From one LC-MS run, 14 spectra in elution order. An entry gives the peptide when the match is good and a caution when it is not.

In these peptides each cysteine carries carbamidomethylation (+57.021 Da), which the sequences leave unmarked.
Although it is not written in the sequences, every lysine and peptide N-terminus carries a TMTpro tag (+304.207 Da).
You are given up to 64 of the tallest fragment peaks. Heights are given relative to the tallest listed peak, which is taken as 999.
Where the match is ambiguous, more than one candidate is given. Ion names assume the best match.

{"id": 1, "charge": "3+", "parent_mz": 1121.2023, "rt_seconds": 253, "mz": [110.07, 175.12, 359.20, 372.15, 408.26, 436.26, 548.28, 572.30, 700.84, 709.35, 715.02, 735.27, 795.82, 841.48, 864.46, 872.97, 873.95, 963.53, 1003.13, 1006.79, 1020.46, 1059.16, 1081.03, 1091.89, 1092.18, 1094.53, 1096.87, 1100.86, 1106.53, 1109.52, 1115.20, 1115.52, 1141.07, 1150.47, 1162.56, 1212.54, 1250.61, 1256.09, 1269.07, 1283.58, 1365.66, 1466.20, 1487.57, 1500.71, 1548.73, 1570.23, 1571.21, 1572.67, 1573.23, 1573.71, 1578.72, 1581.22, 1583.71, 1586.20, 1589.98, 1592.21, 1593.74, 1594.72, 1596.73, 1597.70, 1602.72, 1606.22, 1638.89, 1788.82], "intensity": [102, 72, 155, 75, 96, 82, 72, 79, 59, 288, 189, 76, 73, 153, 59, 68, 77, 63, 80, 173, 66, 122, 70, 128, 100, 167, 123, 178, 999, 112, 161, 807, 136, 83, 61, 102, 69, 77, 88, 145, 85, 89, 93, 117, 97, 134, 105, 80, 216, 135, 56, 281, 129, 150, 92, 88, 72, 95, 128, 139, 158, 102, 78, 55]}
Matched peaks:
m/z 175.12: y1
m/z 359.20: y3
m/z 408.26: a1
m/z 436.26: b1
m/z 700.84: b10-NH3^2
m/z 709.35: b10^2
m/z 1020.46: y10
m/z 1572.67: y16
Sequences that fit:
#1 MELERPGGNEITRGGSTSYGTGSETESPR via the M+2 peak (65%)
#2 MELERPGGN(deam)EITRGGSTSYGTGSETESPR via the M+1 peak (25%)
Either deamidation, or the instrument picked a heavier isotope.

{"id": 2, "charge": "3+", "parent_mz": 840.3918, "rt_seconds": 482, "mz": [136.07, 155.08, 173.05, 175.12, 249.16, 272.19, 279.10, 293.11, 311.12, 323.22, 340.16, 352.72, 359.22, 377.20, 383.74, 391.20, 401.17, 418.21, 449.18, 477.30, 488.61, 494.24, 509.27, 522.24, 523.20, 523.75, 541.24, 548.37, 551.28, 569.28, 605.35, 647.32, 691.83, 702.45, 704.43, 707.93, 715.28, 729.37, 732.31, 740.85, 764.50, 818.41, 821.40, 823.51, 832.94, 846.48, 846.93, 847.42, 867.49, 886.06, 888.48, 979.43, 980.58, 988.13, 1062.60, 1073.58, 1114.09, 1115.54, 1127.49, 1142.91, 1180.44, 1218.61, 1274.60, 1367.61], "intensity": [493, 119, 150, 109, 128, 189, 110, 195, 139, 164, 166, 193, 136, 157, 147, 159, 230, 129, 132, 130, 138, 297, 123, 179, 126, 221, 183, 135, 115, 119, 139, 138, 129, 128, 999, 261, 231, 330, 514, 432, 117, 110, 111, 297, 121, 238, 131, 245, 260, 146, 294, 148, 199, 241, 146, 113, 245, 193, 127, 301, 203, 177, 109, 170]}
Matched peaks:
m/z 136.07: imm Y
m/z 175.12: y1
m/z 391.20: int. LNY
m/z 401.17: y4-NH3
m/z 418.21: y4
m/z 477.30: b2
m/z 704.43: b4
m/z 715.28: y7-NH3
m/z 732.31: y7
m/z 867.49: b5
m/z 980.58: b6
Sequences that fit:
#1 ATLNYLN(deam)GDYEVEPGCGGER (70%)

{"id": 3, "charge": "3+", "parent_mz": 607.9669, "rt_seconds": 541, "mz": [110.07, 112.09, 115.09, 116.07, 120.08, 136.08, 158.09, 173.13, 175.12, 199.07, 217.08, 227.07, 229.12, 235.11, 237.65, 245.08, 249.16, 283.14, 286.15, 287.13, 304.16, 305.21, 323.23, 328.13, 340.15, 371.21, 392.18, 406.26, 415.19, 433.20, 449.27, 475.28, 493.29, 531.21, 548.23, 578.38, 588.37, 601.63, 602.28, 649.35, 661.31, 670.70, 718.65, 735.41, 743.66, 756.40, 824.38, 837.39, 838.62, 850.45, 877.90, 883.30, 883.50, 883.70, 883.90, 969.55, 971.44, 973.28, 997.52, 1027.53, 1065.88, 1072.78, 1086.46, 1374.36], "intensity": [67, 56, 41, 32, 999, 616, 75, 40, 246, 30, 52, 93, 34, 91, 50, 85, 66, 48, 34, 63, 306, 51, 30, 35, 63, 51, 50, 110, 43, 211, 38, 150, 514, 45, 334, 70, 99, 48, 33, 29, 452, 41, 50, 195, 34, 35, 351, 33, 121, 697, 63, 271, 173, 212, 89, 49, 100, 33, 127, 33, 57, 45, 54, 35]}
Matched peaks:
m/z 112.09: imm R-NH3
m/z 120.08: imm F
m/z 136.08: imm Y
m/z 158.09: y1-NH3
m/z 175.12: y1
m/z 217.08: int. ED-CO
m/z 227.07: int. ED-H2O
m/z 229.12: int. LD
m/z 245.08: int. ED
m/z 286.15: y2-H2O
m/z 287.13: y2-NH3
m/z 304.16: y2
m/z 305.21: whole tag
m/z 392.18: int. YLD
m/z 406.26: b1
m/z 415.19: y3-H2O
m/z 433.20: y3
m/z 475.28: b2-H2O
m/z 493.29: b2
m/z 531.21: y4-NH3
m/z 548.23: y4
m/z 578.38: a3
m/z 588.37: b3-H2O
m/z 601.63: precursor-H2O^3
m/z 661.31: y5
m/z 735.41: b4
m/z 824.38: y6
m/z 850.45: b5
m/z 971.44: y7
m/z 997.52: b6
m/z 1086.46: y8
Sequences that fit:
#1 TSLEDFYLDEER via the M+1 peak (99%)

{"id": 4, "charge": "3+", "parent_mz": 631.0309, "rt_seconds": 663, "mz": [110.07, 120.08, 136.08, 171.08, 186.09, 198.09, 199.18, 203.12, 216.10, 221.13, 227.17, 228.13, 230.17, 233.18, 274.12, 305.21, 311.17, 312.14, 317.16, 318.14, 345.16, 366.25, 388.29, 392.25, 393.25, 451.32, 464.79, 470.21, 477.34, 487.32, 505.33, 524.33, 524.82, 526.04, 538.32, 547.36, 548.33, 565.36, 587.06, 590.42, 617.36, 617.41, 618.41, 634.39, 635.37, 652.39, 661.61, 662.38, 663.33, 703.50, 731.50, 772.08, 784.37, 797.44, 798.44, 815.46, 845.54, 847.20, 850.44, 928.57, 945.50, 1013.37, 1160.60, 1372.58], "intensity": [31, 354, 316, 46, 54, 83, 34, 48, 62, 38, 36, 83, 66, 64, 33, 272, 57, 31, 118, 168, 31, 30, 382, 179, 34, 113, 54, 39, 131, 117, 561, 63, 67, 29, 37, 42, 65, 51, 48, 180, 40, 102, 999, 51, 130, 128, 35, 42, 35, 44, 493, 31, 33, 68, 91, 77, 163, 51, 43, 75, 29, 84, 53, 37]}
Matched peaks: nothing assigned
Sequences that fit: not identified

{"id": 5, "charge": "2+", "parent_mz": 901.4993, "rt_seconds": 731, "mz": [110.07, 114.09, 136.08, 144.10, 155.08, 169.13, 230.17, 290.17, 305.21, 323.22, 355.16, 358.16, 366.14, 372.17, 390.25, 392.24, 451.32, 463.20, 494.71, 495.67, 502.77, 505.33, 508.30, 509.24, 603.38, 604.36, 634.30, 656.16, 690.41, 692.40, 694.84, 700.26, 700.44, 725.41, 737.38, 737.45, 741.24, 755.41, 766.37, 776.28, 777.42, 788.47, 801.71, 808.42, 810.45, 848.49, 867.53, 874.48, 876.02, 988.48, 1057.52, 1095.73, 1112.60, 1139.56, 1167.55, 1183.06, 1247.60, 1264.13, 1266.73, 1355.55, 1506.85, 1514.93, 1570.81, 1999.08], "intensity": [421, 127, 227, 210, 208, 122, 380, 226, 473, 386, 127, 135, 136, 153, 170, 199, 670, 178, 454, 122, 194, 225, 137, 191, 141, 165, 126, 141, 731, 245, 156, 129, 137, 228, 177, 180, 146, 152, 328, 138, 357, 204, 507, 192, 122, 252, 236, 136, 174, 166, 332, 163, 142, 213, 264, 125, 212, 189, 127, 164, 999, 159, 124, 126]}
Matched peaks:
m/z 305.21: whole tag
m/z 392.24: b1
m/z 451.32: y1
m/z 505.33: b2
m/z 690.41: b4
m/z 1112.60: y6
m/z 1139.56: a7
m/z 1167.55: b7
Sequences that fit:
#1 SLANWMCLAK (98%)

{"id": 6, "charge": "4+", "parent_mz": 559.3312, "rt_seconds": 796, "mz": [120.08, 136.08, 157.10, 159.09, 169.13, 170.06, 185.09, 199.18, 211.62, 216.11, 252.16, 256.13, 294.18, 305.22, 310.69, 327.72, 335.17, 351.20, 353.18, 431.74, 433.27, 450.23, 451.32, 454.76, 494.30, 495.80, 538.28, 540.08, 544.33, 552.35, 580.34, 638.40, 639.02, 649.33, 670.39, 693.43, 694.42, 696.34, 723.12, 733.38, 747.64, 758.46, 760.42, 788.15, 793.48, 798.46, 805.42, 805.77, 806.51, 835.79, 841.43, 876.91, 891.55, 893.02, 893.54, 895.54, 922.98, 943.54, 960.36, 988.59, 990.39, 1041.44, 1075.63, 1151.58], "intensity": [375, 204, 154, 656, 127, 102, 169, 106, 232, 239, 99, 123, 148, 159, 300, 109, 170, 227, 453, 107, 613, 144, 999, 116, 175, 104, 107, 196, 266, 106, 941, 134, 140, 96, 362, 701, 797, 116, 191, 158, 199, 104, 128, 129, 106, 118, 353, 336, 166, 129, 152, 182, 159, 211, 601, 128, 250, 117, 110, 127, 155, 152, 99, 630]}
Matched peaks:
m/z 120.08: imm F
m/z 157.10: int. VG
m/z 159.09: imm W
m/z 185.09: int. SP
m/z 256.13: int. PAS
m/z 294.18: int. PPV
m/z 305.22: whole tag
m/z 310.69: y2-NH3^2
m/z 351.20: int. PPVG
m/z 353.18: int. SPPA
m/z 433.27: b1
m/z 450.23: int. PPASP
m/z 451.32: y1
m/z 494.30: y6^2
m/z 552.35: a2
m/z 580.34: b2
m/z 670.39: y10^2
m/z 693.43: b3
m/z 694.42: y3
m/z 793.48: y4
m/z 806.51: b4
m/z 893.54: b5
Sequences that fit:
#1 QFLISPPASPPVGWK via the M+2 peak (99%)

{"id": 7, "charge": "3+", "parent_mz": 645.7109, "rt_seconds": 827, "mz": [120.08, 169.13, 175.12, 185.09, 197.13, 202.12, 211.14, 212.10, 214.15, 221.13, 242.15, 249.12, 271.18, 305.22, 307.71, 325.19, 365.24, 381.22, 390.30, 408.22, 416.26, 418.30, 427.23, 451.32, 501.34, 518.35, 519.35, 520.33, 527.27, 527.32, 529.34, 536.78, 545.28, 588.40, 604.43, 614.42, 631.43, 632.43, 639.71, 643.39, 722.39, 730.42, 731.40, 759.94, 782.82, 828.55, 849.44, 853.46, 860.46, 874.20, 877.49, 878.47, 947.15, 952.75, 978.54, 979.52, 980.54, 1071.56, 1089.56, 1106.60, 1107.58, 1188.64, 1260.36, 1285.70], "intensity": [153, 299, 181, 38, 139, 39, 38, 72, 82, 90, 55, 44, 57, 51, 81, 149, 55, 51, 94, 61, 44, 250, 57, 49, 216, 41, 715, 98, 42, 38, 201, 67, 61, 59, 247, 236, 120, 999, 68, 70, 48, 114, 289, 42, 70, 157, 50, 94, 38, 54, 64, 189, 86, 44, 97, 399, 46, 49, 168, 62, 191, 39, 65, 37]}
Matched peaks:
m/z 120.08: imm F
m/z 169.13: int. PV-CO
m/z 175.12: y1
m/z 197.13: int. PV
m/z 211.14: int. IP
m/z 214.15: int. LQ-CO
m/z 221.13: int. TF-CO
m/z 242.15: int. LQ
m/z 249.12: int. TF
m/z 271.18: y2-NH3
m/z 325.19: int. PVQ
m/z 390.30: a1
m/z 416.26: y3
m/z 418.30: b1
m/z 501.34: b2-H2O
m/z 519.35: b2
m/z 529.34: y4
m/z 545.28: y9-H2O^2
m/z 604.43: a3
m/z 614.42: b3-H2O
m/z 632.43: b3
m/z 639.71: precursor-H2O^3
m/z 731.40: y6
m/z 828.55: b5
m/z 860.46: y7-H2O
m/z 878.47: y7
m/z 979.52: y8
m/z 1089.56: y9-H2O
m/z 1107.58: y9
m/z 1188.64: y10-H2O
Sequences that fit:
#1 ITIPVQTFSN(deam)LQIR (60%)
#2 ITIPVQ(deam)TFSNLQIR (25%)
The fragments leave the site open.

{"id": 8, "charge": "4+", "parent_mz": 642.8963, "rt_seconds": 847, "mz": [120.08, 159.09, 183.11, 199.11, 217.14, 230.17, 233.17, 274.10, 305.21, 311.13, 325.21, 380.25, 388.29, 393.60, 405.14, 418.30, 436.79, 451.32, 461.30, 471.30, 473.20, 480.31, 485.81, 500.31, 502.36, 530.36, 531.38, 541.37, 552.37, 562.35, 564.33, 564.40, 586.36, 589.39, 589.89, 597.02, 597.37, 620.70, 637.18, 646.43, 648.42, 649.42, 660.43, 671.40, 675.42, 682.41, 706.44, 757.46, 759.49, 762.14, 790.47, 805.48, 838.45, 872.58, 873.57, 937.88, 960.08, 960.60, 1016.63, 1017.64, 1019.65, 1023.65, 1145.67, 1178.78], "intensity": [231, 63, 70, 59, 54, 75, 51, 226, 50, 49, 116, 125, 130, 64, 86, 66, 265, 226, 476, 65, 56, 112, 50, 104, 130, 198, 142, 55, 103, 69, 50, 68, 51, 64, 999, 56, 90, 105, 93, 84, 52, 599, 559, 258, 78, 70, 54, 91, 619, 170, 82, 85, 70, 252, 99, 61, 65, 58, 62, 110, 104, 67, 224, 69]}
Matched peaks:
m/z 199.11: int. PT
m/z 274.10: int. SGE
m/z 305.21: whole tag
m/z 325.21: y3^2
m/z 393.60: y5^3
m/z 405.14: int. SGEM
m/z 418.30: b1
m/z 451.32: y1
m/z 502.36: int. PK-CO
m/z 530.36: int. PK
m/z 531.38: b2
m/z 541.37: y4^2
m/z 552.37: y2
m/z 589.89: y5^2
m/z 646.43: y6^2
m/z 649.42: y3
m/z 660.43: b3
m/z 759.49: b4
m/z 872.58: b5
m/z 960.08: b12^2
m/z 1016.63: b7
m/z 1017.64: b7 13C
m/z 1145.67: b8
m/z 1178.78: y5
Sequences that fit:
#1 LLEVLSGEMLPKPTK via the M+1 peak (99%)

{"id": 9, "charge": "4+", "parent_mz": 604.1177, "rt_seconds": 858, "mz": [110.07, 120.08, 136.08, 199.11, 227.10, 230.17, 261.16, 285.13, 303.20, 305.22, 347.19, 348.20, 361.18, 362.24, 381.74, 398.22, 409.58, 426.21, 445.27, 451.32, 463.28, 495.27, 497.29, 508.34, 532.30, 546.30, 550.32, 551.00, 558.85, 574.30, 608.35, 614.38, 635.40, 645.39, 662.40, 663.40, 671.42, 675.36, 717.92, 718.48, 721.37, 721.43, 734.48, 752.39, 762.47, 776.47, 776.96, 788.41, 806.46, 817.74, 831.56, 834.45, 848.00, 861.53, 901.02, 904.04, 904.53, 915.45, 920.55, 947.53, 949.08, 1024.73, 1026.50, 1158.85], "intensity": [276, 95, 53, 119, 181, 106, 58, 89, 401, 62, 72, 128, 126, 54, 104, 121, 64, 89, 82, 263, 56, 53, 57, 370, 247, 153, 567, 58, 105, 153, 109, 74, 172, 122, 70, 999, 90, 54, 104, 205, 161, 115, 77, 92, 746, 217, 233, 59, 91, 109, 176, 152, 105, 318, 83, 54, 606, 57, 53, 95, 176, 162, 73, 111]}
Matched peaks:
m/z 110.07: imm H
m/z 120.08: imm F
m/z 199.11: int. PE-CO
m/z 227.10: int. PE
m/z 261.16: int. FL
m/z 285.13: int. HF
m/z 303.20: y3^2
m/z 348.20: int. PLH
m/z 362.24: b1
m/z 398.22: int. LHF
m/z 445.27: b2-H2O
m/z 451.32: y1
m/z 463.28: b2
m/z 495.27: int. PLHF
m/z 508.34: y2
m/z 532.30: b3-H2O
m/z 550.32: b3
m/z 551.00: y12^3
m/z 574.30: int. PEPLH
m/z 608.35: int. PLHFL
m/z 635.40: a4
m/z 645.39: b4-H2O
m/z 663.40: b4
m/z 717.92: b11^2
m/z 718.48: y4
m/z 721.37: int. PEPLHF
m/z 721.43: int. PLHFLL
m/z 762.47: b5
m/z 776.47: y11^2
m/z 776.96: y11^2 13C
m/z 831.56: y5
m/z 848.00: b13^2
m/z 861.53: b6
m/z 904.53: b14^2
Sequences that fit:
#1 GTSIVVPEPLHFLLPGK via the M+1 peak (99%)

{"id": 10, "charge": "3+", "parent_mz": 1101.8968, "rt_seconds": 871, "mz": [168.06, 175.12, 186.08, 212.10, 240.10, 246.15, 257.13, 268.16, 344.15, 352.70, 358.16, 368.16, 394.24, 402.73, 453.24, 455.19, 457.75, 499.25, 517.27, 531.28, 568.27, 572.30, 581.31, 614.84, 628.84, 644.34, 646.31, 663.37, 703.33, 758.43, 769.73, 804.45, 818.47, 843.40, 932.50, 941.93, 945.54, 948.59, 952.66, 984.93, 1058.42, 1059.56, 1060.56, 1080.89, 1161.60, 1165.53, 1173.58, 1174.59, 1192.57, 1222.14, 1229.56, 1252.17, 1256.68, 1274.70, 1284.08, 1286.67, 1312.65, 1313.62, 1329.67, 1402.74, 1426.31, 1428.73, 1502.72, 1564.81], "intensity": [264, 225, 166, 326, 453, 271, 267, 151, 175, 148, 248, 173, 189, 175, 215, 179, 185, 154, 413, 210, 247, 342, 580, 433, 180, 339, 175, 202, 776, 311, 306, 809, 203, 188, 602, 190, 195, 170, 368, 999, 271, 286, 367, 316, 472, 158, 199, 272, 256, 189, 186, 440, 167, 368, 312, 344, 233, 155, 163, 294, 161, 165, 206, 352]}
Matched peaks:
m/z 175.12: y1
m/z 246.15: y2
m/z 358.16: int. LDQ(deam)
m/z 499.25: int. QELQ
m/z 517.27: y5
m/z 646.31: y6
m/z 663.37: a3
m/z 703.33: y7
m/z 804.45: b4
m/z 932.50: b5
m/z 1060.56: b6
m/z 1161.60: b7
m/z 1256.68: b8-H2O
m/z 1274.70: b8
m/z 1312.65: y12-NH3
m/z 1329.67: y12
m/z 1402.74: b9
m/z 1428.73: y13
m/z 1564.81: b25^2
Sequences that fit:
#1 EQELQQTLQQEQSVLDQ(deam)LRGEAEAAR via the M+1 peak (70%)
#2 EQELQQTLQQEQ(deam)SVLDQLRGEAEAAR via the M+1 peak (10%)
#3 EQELQQTLQQ(deam)EQSVLDQLRGEAEAAR via the M+1 peak (5%)

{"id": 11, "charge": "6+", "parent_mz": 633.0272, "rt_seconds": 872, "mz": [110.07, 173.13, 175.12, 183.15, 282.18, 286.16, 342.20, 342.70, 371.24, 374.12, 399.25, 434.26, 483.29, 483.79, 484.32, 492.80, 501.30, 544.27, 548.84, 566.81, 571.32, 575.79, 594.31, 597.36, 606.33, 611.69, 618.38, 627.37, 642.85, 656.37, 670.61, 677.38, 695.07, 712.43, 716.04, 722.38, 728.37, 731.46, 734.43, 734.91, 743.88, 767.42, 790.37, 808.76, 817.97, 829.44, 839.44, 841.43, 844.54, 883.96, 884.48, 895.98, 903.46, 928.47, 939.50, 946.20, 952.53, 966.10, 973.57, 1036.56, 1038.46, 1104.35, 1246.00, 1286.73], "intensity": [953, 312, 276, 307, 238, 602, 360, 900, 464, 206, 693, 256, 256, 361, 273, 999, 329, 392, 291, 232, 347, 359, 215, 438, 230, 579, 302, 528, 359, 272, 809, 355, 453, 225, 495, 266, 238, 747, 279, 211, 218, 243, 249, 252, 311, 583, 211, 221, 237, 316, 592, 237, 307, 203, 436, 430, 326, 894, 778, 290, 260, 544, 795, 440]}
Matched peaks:
m/z 110.07: imm H
m/z 175.12: y1
m/z 286.16: b2^2
m/z 342.70: b3^2
m/z 399.25: b4^2
m/z 434.26: b1
m/z 483.29: b6-H2O^2
m/z 483.79: b6-H2O^2 13C
m/z 548.84: b7^2
m/z 571.32: b2
m/z 575.79: y10-H2O^2
m/z 597.36: b8^2
m/z 767.42: y7
m/z 839.44: y15-H2O^2
m/z 883.96: y16^2
Sequences that fit:
#1 EHLLVSIPLLINHLQAESIVVHTYAAHALER via the M+2 peak (80%)

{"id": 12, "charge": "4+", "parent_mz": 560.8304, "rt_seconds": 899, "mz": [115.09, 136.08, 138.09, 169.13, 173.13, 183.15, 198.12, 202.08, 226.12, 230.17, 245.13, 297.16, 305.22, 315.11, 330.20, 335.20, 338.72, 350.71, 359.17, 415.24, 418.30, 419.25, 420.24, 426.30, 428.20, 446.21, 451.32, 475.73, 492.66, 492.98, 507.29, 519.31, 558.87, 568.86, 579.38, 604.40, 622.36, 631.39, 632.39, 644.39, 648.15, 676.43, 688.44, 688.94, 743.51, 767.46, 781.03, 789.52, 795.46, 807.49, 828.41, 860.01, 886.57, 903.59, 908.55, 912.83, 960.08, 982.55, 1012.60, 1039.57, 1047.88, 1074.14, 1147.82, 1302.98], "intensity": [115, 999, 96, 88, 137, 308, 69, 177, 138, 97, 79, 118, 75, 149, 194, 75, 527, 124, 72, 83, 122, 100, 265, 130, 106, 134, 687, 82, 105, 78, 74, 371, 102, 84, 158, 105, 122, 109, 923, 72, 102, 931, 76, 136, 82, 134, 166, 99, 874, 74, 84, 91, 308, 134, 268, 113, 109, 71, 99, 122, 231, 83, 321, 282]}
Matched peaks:
m/z 136.08: imm Y
m/z 198.12: int. PQ-CO
m/z 202.08: int. NS
m/z 226.12: int. PQ
m/z 245.13: int. LM
m/z 330.20: y3-NH3^2
m/z 338.72: y3^2
m/z 359.17: int. LMN
m/z 420.24: b1
m/z 451.32: y1
m/z 519.31: b2
m/z 579.38: y2
m/z 604.40: a3
m/z 632.39: b3
m/z 676.43: y3
m/z 767.46: a4
m/z 789.52: y4
m/z 795.46: b4
m/z 886.57: y5
m/z 908.55: b5
m/z 1039.57: b6
Sequences that fit:
#1 DVLYLMNSIPLPQK via the M+1 peak (99%)

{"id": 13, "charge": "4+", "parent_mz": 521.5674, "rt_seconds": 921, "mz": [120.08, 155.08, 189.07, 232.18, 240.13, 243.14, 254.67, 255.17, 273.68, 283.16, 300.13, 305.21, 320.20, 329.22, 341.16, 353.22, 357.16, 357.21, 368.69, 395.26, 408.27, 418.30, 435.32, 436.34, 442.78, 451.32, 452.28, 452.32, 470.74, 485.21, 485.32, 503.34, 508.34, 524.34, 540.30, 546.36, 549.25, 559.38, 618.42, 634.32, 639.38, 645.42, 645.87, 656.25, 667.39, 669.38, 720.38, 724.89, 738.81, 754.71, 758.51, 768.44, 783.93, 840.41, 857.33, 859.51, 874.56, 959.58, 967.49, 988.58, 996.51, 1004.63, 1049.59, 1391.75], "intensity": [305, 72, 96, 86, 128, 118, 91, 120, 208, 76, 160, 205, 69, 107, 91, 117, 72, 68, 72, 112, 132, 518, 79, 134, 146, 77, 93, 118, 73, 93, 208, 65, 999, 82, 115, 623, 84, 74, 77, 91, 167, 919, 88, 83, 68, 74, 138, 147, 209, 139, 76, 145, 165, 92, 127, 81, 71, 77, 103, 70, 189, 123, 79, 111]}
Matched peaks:
m/z 254.67: y2^2
m/z 305.21: whole tag
m/z 320.20: y3^2
m/z 357.21: int. VLGS
m/z 418.30: b1
m/z 451.32: y1
m/z 508.34: y2
m/z 546.36: b2
m/z 639.38: y3
m/z 645.42: b3
m/z 758.51: b4
m/z 768.44: y4
m/z 1049.59: y7-H2O
Sequences that fit:
#1 IQVLGSLVSLEMGK via the M+1 peak (99%)

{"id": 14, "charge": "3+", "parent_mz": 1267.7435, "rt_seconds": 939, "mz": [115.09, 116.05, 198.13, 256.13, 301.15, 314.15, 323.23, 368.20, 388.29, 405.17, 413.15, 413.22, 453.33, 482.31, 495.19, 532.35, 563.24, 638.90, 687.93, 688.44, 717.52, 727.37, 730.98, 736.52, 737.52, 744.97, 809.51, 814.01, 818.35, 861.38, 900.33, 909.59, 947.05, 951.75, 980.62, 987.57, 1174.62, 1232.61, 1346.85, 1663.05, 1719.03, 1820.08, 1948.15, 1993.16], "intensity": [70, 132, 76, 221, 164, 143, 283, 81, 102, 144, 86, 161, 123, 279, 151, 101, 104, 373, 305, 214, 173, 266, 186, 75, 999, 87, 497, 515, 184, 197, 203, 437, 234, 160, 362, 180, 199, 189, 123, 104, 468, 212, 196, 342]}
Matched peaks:
m/z 256.13: int. TGP
m/z 482.31: b3^2
m/z 687.93: b7^2
m/z 737.52: b1
m/z 909.59: y8
m/z 947.05: b12-NH3^2
m/z 980.62: y9
m/z 987.57: y19-H2O^2
m/z 1719.03: y16
m/z 1820.08: y17
Sequences that fit:
#1 KPEIAQVIASYTATGPEQLTLAPGQLILIR via the M+1 peak (60%)

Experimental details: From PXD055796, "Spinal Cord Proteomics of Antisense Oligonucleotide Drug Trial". The sample material stems from Homo sapiens. The sample: run type: fraction series; material: spinal cord tissue; extract: high-pH reversed-phase peptide fraction; fraction: 43. The proteins had been digested by trypsin. The measurements used Orbitrap Astral as the mass spectrometer and HCD for fragmentation.